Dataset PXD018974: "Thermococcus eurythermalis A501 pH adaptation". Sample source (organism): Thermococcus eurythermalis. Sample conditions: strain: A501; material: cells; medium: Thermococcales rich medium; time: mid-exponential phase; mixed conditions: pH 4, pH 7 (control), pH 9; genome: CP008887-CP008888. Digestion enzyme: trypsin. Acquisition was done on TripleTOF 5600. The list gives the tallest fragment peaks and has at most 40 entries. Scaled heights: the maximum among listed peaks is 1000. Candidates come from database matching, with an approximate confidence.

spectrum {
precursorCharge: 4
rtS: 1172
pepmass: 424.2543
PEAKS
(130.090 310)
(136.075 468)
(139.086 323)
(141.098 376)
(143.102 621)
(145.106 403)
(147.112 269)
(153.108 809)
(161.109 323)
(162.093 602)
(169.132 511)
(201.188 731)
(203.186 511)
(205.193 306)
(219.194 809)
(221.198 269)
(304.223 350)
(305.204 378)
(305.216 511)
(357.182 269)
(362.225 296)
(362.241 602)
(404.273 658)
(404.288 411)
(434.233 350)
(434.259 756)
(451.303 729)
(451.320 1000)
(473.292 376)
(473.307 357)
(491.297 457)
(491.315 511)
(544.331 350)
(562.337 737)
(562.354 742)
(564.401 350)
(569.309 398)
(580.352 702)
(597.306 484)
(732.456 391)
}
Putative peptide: [+304.2054]-VSAIGADPVEK[+304.2054] (prob. 0.99)
Chemical formula: C61[13C]14H128N18[15N]2O23 | Theoretical neutral mass: 1692.9872 Da | Error: +0.6 ppm | Intensity explained: 26% | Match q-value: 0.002 | Species: Thermococcus eurythermalis | Order not fixed by the main ion series: I4-G5, A6-V9
Marked peaks:
ion	m/z
y1 +K[+304.2054]	451.320
y2 +E	580.352
b1 +[+304.2054]-V	404.288
b2 +S	491.315
b3 +A	562.354
b5 +IG	732.456
b2-H2O	473.307
b3-H2O	544.331
internal-IGAD	357.182
whole tag	305.216